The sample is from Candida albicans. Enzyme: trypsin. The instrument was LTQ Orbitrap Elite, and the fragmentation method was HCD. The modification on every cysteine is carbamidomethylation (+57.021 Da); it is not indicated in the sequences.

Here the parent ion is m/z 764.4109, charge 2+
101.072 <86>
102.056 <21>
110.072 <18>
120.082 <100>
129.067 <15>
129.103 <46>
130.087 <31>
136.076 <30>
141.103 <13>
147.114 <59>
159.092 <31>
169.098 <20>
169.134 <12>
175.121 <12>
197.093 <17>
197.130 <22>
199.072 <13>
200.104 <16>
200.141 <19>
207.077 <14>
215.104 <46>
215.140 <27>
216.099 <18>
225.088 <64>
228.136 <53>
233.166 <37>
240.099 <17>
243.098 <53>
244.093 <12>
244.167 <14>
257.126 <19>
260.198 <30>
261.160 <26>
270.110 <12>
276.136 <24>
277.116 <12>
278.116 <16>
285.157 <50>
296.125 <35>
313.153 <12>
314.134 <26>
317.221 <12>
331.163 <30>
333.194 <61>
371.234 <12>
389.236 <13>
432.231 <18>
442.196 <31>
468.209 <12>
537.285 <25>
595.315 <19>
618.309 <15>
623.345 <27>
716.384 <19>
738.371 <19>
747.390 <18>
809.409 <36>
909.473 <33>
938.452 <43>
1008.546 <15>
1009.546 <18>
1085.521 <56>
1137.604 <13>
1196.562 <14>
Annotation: y1 = 147.114, y2 = 261.160, y5 = 618.309, y1-H2O = 129.103, y1-NH3 = 130.087, b4-NH3 = 468.209, a1 = 101.072, imm E = 102.056
Leading candidate: QLQDAIQIIDENK, probability 0.90
Modifications: none
Calculated monoisotopic mass: 1526.7940 Da
Mass error: +8.6 ppm
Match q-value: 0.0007
Protein: Protein SEY1 (SEY1, Q9C0L9)
Location: 24-36
Measured neutral mass: 1526.807 Da
Residues whose order the peaks leave open: Q1-I8, I9-E11